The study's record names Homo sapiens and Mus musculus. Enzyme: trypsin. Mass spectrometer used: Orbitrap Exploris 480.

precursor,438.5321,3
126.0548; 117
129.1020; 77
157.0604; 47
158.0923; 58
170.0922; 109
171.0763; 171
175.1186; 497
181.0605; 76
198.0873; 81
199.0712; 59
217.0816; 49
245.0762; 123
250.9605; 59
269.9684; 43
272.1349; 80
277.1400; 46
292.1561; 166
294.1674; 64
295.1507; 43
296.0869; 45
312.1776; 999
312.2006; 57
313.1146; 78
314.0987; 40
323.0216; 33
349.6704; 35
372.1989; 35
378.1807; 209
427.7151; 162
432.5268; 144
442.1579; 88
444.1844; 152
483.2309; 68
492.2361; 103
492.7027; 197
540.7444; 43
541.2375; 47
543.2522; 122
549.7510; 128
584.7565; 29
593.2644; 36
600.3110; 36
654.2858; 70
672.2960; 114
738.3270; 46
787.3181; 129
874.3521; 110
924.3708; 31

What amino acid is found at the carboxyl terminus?
R (arginine).

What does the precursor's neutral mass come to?
1312.574 Da, calculated as (m/z − 1.00728) × 3.

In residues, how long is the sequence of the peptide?
11 residues.

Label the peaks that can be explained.
158.0923 = y1-NH3; 175.1186 = y1; 198.0873 = b2-H2O; 199.0712 = b2-NH3; 217.0816 = internal DE-CO; 245.0762 = internal DE; 272.1349 = internal DR; 292.1561 = y4²⁺; 294.1674 = y2-H2O; 295.1507 = y2-NH3; 312.1776 = y2; 313.1146 = b3-H2O; 314.0987 = b3-NH3; 349.6704 = y5²⁺; 378.1807 = y6²⁺; 427.7151 = y7²⁺; 432.5268 = parent-H2O³⁺; 442.1579 = b4-H2O; 444.1844 = internal GDRD; 483.2309 = y8-H2O²⁺; 492.2361 = y8²⁺; 492.7027 = b9-H2O²⁺; 540.7444 = y9-H2O²⁺; 541.2375 = y9-NH3²⁺; 549.7510 = y9²⁺; 584.7565 = y10-NH3²⁺; 593.2644 = y10²⁺; 738.3270 = y6-NH3

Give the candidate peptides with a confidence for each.
QSDEVGDRDHR, 99%

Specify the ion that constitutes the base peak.
The ion y2 gives the peak at m/z 312.1776; it corresponds to the last 2 residues (HR), charge 1+.

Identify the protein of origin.
Alpha-taxilin (TXLNA, P40222, Homo sapiens), residues 147 to 157.

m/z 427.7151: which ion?
The signal at m/z 427.7151 corresponds to y7²⁺, namely the last 7 residues (VGDRDHR), charge 2+.

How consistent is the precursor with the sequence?
m/z (calc) = 438.5325; error = -0.9 ppm.